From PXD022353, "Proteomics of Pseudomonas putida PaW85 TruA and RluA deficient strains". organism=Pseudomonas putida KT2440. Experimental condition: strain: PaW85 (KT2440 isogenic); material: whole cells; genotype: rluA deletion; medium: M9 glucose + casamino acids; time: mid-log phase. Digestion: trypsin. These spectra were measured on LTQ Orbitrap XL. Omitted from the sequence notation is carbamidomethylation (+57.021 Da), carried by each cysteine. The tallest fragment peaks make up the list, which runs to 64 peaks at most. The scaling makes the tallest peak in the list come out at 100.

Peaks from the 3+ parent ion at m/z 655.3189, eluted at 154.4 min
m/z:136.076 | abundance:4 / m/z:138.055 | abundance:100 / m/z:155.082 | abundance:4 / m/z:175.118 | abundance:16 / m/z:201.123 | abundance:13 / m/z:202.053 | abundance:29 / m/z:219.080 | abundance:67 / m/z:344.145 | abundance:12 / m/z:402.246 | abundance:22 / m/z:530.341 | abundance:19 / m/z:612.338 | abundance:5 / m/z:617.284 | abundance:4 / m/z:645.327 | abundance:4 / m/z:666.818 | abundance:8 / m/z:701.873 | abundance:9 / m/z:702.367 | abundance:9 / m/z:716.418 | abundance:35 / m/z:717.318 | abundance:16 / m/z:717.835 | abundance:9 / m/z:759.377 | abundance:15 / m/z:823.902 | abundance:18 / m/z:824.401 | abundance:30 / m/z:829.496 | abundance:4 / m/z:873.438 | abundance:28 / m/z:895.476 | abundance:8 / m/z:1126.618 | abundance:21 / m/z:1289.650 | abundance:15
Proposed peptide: AM(+15.99)VEDLSDEEIWKLNR
Confidence: 99%
Modifications: oxidation on M2
Elemental formula: C84H134N22O30S
Calculated mass: 1962.9357 Da
Precursor mass error: -0.4 ppm
Bonds covered: 10 of 15
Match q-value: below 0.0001
Protein: Pyruvate dehydrogenase E1 component (aceE, Q88QZ5)
Position in protein: 340-355
Observed mass: 1962.935 Da
Stretches of unproven order: A1-M2, S7-E10, L14-N15
Assignments: b2-CH4SO 155.082; y1 175.118; LS internal 201.123; b2 219.080; VED internal 344.145; y3 402.246; y4 530.341; y10++ 645.327; y11++ 701.873; y5 716.418; y12++ 759.377; y13++ 823.902; y13++ isotope 824.401; y6 829.496; y14++ 873.438; y10 1289.650